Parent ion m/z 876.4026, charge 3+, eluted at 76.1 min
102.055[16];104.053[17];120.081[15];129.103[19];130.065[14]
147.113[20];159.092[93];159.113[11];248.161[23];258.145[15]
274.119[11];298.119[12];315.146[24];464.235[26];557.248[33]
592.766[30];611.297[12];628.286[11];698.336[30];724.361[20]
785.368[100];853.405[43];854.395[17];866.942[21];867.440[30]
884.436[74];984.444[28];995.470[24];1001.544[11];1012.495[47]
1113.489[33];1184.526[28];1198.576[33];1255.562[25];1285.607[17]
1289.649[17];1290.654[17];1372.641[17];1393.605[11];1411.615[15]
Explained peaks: 102.055: immonium E | 104.053: immonium M | 120.081: immonium F | 129.103: y1-H2O | 147.113: y1 | 159.092: immonium W | 159.113: a2 | 248.161: y2 | 258.145: b3 | 274.119: int. SW | 315.146: int. WQ | 464.235: y4 | 557.248: b10²⁺ | 592.766: b11²⁺ | 611.297: y5 | 628.286: b12²⁺ | 698.336: y6 | 724.361: b7 | 785.368: y7 | 853.405: b8 | 884.436: y8 | 984.444: b9 | 995.470: y9-NH3 | 1012.495: y9 | 1113.489: b10 | 1184.526: b11 | 1198.576: y10 | 1255.562: b12 | 1285.607: y11 | 1372.641: y12 | 1411.615: b14-H2O
Match: SVATHDIEMEAASSWQVSSFSETK (0.99)
Mods: none
Elemental formula: C112H171N29O42S
Intensity explained: 86%
Cleavages seen: 17 of 23
From protein: 1-phosphatidylinositol 4,5-bisphosphate phosphodiesterase eta-2 (PLCH2, O75038)
Protein positions: 635-658
Species: Homo sapiens
Precursor neutral mass: 2626.186 Da
Order not shown by the fragments: S1-A3, T4-I7, S21-E22

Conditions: Taxonomy: Homo sapiens. The sample: material: bladder tissue; method: LC-MS/MS, Q Exactive HF. Peptides were generated by digestion with trypsin. Fragmentation was done with HCD.